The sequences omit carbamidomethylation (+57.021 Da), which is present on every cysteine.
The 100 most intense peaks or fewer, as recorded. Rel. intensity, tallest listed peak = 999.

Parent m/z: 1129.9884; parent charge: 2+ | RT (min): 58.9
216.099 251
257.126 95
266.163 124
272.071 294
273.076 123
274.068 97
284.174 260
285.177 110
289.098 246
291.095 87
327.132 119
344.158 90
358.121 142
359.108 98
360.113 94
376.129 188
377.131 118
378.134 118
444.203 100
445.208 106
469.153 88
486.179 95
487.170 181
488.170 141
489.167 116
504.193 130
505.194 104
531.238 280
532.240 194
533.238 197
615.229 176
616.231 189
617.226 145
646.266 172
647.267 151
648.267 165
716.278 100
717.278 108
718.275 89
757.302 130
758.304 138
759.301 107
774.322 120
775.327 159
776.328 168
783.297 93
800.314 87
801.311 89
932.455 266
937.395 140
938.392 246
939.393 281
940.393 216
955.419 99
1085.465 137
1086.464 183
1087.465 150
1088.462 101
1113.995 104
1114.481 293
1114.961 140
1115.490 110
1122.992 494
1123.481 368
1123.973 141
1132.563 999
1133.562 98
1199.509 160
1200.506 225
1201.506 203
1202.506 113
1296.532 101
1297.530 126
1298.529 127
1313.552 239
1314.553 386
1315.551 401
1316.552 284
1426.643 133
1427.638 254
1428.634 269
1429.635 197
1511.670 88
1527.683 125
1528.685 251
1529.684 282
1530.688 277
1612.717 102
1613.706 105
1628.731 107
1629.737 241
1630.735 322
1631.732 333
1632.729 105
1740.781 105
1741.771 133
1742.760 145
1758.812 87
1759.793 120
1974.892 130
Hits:
* QCSQQTTLNNFYQDSCHK (0.99)
Mods: only the fixed ones | Theoretical neutral mass: 2257.9481 Da | Mass error: +6.3 ppm | Intensity explained: 21% | Bonds covered: 9 of 17
Ion assignments: 272.071 b(2)-NH3 | 531.238 y(4) | 284.174 y(2) | 289.098 b(2) | 532.240 y(4) isotope | 376.129 b(3) | 487.170 b(4)-NH3 | 615.229 b(5)-NH3 | 646.266 y(5) | 648.267 y(10)-NH3^2 | 358.121 b(3)-H2O | 937.395 y(7) | 504.193 b(4) | 757.302 y(6)-NH3 | 266.163 y(2)-H2O | 273.076 b(2)-NH3 isotope | 774.322 y(6) | 285.177 y(2) isotope | 445.208 internal SQQT | 716.278 b(6)-NH3 | 444.203 y(3) | 359.108 b(3)-NH3 | 486.179 b(4)-H2O | 344.158 internal SQQ

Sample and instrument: The sample was sourced from Bombyx mori. Experimental condition: material: whole animal; time: egg, freshly laid (white); stage: egg. For digestion, trypsin was used. Mass spectrometer: Orbitrap Exploris 480. Fragmentation method: HCD.